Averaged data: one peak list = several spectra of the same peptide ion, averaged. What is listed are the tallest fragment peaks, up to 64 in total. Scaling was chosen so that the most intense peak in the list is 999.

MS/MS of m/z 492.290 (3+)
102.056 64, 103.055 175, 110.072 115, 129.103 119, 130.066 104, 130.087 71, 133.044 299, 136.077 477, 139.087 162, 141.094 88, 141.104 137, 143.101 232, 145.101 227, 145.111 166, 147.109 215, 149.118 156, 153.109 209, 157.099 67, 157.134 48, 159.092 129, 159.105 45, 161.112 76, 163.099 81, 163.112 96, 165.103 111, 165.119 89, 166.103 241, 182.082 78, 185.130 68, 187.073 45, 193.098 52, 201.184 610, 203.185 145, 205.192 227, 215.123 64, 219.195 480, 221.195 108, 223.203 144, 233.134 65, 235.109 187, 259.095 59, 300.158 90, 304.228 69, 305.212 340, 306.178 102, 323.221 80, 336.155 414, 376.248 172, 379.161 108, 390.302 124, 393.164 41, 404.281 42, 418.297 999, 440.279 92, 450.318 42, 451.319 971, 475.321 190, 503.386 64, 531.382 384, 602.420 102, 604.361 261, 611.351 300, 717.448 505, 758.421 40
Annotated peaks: y1 (451.319), y2 (611.351), y2++ (306.178), y3 (758.421), b1 (418.297), b2 (531.382), b3 (602.420), b4 (717.448), a1 (390.302), a2 (503.386), LAD internal (300.158), imm C(cam) (133.044), whole tag (305.212)
Sequences that fit:
#1 (itraq8)-LLADFC(cam)K(itraq8) [0.99]
Elemental formula: C53[13C]14H111N15[15N]2O17S
Matched intensity: 36%
Backbone bonds with an ion: 6 of 6
Protein match: Chromosome partition protein MukB (mukB, P22523)
Location: 538-544
Residues whose order the peaks leave open: none

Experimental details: organism=Escherichia coli. Fragmentation | HCD.